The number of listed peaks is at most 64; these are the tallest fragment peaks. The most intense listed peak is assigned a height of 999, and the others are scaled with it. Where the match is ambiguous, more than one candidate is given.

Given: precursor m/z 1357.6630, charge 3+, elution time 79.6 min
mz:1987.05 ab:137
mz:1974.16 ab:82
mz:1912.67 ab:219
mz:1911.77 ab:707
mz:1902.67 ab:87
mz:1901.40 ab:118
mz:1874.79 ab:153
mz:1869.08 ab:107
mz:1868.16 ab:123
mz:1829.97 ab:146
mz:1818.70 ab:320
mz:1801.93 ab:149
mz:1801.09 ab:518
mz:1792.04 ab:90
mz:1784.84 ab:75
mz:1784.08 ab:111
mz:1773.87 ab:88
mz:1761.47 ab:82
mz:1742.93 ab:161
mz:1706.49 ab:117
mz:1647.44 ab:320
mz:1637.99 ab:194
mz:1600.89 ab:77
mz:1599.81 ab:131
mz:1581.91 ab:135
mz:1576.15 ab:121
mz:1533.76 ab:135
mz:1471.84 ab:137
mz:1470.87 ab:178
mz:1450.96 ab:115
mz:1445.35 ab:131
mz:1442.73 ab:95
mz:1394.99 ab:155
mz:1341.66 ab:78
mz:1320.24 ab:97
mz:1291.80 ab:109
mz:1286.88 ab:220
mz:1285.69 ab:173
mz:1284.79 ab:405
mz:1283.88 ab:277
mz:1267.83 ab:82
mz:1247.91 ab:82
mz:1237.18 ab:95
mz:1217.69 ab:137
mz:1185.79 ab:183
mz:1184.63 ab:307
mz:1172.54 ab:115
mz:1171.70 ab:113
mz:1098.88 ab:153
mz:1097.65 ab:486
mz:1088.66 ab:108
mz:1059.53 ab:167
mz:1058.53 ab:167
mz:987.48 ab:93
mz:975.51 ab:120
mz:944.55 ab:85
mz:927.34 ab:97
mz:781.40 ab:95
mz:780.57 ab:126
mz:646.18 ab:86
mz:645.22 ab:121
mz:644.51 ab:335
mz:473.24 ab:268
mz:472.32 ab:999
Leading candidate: IHSVDDLYDILWETVGELNTSHSYVSPAGLDGDPSLR - probable
Intensity explained: 45%; Bonds covered: 14 of 36; Neutral mass: 4069.967 Da; Order not fixed by the main ion series: H2-L7, Y8-D9, T14-H22, S23-Y24, P27-D31, P34-R37
Identified fragments: 472.32: y4; 473.24: y4 M+1; 644.51: y6; 780.57: b7; 1058.53: b9; 1097.65: y11; 1171.70: b10; 1184.63: y12; 1185.79: y12 M+1; 1283.88: y13; 1284.79: b11; 1285.69: b11 M+1; 1320.24: y36^3+; 1394.99: b24^2+; 1450.96: y27^2+; 1470.87: b12; 1471.84: b12 M+1; 1533.76: y15; 1581.91: b13-H2O; 1599.81: b13; 1600.89: b13 M+1; 1742.93: b32^2+

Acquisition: Sampled organism(s): Cutibacterium granulosum DSM 20700. The proteins were cleaved with trypsin. How were the spectra acquired? On Orbitrap Fusion Lumos, using CID. MS2 resolution: low (0.5 m/z tolerance).